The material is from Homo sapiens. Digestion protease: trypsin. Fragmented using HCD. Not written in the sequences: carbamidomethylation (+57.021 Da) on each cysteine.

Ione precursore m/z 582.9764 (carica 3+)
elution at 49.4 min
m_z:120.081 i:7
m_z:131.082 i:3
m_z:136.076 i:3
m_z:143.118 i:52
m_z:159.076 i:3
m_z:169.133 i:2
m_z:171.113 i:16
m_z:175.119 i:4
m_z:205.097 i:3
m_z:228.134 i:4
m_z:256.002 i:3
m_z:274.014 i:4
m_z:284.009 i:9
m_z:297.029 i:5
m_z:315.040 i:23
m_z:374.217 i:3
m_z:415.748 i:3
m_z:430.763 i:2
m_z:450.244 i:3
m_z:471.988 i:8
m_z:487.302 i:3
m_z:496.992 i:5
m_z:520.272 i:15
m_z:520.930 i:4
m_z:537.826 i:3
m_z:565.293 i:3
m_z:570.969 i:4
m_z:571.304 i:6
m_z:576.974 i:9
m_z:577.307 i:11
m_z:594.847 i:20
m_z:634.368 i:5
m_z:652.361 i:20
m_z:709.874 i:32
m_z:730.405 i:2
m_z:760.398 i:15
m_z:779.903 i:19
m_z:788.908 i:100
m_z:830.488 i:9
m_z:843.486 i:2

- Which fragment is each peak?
  y1 +R 175.119, y6^2 374.217, y7^2 +I 430.763, y8^2 +L 487.302, y9^2 +T 537.826, y10^2 +N 594.847, y11^2 +D 652.361, y12^2 +D 709.874, y13^2 +T 760.398, y14^2 +G 788.908, b2 +GL 171.113, b3 +G 228.134, y6-17 730.405, y7-17 843.486, y14-18^2 779.903, a2 143.118, p-18^3 576.974, p-17^3 577.307, int. GT-28 131.082, int. GT 159.076

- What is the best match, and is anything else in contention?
  GLGTDDNTLIRVMVSR (prob. 0.99)

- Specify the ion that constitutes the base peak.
  Peak at m/z 788.908, assigned y14^2: the last 14 residues (GTDDNTLIRVMVSR), charge 2+.

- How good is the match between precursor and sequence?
  The error is -1.2 ppm, given a calculated m/z of 582.9771.